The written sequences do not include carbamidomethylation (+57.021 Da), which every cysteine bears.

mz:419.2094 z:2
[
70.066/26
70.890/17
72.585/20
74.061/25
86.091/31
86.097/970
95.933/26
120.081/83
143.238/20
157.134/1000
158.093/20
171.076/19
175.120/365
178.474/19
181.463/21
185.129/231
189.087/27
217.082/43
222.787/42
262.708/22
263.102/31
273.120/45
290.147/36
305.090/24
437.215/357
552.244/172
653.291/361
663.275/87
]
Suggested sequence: ALTDFDR (high)
Matched intensity: 91% | Backbone bonds with an ion: 5 of 6 | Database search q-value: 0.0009 | Taxon: Sordaria macrospora | Neutral mass: 836.404 Da
Peak labels: 74.061 is imm(T) | 86.097 is imm(L/I) | 120.081 is imm(F) | 157.134 is a2 | 158.093 is y1-NH3 | 175.120 is y1 | 185.129 is b2 | 189.087 is int TD-CO | 217.082 is int TD | 263.102 is int DF | 273.120 is y2-NH3 | 290.147 is y2 | 437.215 is y3 | 552.244 is y4 | 653.291 is y5

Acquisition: The sample derives from Sordaria macrospora. Proteolysis: trypsin. The spectra come from Q Exactive HF, and fragmentation was by HCD.